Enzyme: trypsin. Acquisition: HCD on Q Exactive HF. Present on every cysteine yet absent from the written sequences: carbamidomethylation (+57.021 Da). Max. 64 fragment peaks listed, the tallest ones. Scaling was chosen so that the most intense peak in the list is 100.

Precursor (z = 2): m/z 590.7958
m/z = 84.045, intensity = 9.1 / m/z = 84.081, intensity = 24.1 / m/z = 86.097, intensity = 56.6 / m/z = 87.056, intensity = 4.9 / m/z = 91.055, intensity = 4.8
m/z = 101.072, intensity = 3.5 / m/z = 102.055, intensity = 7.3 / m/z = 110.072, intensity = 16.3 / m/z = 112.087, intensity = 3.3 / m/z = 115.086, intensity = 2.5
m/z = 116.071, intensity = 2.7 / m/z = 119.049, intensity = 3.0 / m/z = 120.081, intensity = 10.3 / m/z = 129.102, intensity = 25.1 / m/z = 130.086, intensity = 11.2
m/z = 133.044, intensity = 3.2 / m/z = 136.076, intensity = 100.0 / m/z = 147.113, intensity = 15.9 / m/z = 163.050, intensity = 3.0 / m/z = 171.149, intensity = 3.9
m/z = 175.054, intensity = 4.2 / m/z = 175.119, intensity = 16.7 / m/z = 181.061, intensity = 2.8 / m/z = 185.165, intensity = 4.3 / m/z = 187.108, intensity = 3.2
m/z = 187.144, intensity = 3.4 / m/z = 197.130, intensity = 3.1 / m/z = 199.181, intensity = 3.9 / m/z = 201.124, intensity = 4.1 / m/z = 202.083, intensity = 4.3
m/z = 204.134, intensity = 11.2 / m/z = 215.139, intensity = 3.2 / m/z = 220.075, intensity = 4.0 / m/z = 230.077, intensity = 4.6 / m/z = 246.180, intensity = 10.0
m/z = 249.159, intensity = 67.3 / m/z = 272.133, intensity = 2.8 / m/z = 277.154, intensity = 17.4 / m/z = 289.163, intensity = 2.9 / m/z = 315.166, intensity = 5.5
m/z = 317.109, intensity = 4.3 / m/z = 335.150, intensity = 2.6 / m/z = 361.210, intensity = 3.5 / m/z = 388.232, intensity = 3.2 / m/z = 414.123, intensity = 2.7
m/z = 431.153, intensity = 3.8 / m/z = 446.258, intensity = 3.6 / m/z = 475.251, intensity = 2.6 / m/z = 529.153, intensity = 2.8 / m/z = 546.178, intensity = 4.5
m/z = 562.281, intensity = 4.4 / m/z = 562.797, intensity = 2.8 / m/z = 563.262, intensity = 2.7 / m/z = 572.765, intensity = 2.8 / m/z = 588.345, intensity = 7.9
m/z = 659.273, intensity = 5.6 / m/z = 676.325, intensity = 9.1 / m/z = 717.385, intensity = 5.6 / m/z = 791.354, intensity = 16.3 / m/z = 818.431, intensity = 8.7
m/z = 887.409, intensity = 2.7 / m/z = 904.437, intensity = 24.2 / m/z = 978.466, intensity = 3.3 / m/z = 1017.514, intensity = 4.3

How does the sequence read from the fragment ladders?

The neutral mass calculated from the precursor m/z 590.7958 and charge 2+ is 1179.577 Da.

y series | from C-terminus | start H2O + H+ (19.018):
y1 147.113: +128.095 = K
y2 246.180: +99.067 = V
y3 361.210: +115.030 = D
y4 475.251: +114.041 = N
y5 562.281: +87.030 = S
y6 676.325: +114.044 = N
y7 791.354: +115.029 = D
y8 904.437: +113.083 = L/I
y9 1017.514: +113.077 = L/I
Taking the last y ion from MH+ leaves 163.07 = Y

The assignment is YLLDNSNDVK, and calculation gives its mass as 1179.577 Da. These steps cannot tell L from I.

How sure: 0.99
Peak identities: 136.08 Imm-Y | 249.16 a2 | 86.10 Imm-L/I | 129.10 y1-H2O | 904.44 y8 | 84.08 Imm-K-NH3 | 277.15 b2 | 791.35 y7 | 147.11 y1 | 130.09 y1-NH3 | 246.18 y2 | 676.33 y6 | 87.06 Imm-N | 230.08 int(DN) | 562.28 y5 | 202.08 int(NS) | 1017.51 y9 | 317.11 int(DNS) | 431.15 int(DNSN) | 361.21 y3 | 887.41 y8-NH3 | 475.25 y4